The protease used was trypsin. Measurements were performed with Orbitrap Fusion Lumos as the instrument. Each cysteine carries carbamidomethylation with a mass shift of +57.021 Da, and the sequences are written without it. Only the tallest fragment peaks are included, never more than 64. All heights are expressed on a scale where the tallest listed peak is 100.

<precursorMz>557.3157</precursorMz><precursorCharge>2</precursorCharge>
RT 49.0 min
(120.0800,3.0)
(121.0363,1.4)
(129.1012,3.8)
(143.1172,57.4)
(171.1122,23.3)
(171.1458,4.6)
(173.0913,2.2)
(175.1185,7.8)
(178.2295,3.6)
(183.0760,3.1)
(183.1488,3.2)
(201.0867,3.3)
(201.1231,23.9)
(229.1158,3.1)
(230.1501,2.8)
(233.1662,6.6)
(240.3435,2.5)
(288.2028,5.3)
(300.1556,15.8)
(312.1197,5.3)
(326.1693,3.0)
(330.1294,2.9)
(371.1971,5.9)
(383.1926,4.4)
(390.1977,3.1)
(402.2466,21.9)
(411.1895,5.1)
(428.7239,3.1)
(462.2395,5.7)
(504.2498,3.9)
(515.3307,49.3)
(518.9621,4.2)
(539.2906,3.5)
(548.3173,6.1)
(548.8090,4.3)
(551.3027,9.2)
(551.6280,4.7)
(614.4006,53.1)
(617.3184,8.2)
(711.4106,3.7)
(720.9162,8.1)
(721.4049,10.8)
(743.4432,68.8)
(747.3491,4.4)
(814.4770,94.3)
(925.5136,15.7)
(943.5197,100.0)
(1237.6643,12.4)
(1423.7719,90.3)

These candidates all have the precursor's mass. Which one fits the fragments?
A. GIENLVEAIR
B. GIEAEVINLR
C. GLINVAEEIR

Answer: B, GIEAEVINLR. Matched b and y ions per candidate: 6 for A, 11 for B and 5 for C.

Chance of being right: 99%
Ions assigned: 143.1172 is a2 | 171.1122 is b2 | 173.0913 is int(EA-CO) | 175.1185 is y1 | 183.0760 is int(EA-H2O) | 201.0867 is int(EA) | 288.2028 is y2 | 300.1556 is b3 | 312.1197 is int(EAE-H2O) | 330.1294 is int(EAE) | 371.1971 is b4 | 402.2466 is y3 | 515.3307 is y4 | 548.3173 is prec-H2O++ | 548.8090 is prec-NH3++ | 614.4006 is y5 | 743.4432 is y6 | 814.4770 is y7 | 925.5136 is y8-H2O | 943.5197 is y8